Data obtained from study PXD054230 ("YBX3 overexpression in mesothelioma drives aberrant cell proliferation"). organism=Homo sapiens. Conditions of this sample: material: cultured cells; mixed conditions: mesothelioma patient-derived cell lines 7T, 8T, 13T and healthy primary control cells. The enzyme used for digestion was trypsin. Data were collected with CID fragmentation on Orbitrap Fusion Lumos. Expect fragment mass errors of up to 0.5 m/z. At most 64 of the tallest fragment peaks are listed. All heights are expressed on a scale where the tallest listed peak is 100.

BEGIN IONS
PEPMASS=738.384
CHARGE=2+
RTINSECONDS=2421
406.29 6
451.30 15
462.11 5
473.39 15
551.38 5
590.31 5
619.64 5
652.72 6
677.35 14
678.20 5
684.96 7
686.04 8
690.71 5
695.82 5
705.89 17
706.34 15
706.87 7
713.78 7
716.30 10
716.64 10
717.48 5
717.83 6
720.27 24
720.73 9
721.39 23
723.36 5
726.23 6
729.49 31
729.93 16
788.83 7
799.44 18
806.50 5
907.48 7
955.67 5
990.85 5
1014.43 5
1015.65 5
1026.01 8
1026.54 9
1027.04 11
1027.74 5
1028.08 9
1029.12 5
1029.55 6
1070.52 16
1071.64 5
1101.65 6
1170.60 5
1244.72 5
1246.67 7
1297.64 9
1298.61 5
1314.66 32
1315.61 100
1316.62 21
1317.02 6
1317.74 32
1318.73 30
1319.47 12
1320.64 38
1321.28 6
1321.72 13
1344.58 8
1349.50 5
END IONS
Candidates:
* (tmtpro)-TYTESQSSLR: 0.99
PTMs: a TMTpro tag on the N-terminus
Chemical formula: C56[13C]7H103N15[15N]2O23
Calculated monoisotopic mass: 1474.7588 Da
Share of listed intensity explained: 18%
Protein match: PDZ and LIM domain protein 2 (PDLIM2, Q96JY6)
Taxon: Homo sapiens
Residues whose order the peaks leave open: S8-R10
Assigned peaks: [(406.29, "b1"), (462.11, "y4"), (551.38, "b2-H2O"), (590.31, "y5"), (677.35, "y6"), (678.20, "y6 iso1"), (729.49, "prec-H2O^2+"), (799.44, "b4"), (806.50, "y7"), (907.48, "y8"), (1014.43, "b6"), (1070.52, "y9"), (1071.64, "y9 iso1"), (1101.65, "b7"), (1170.60, "b8-H2O")]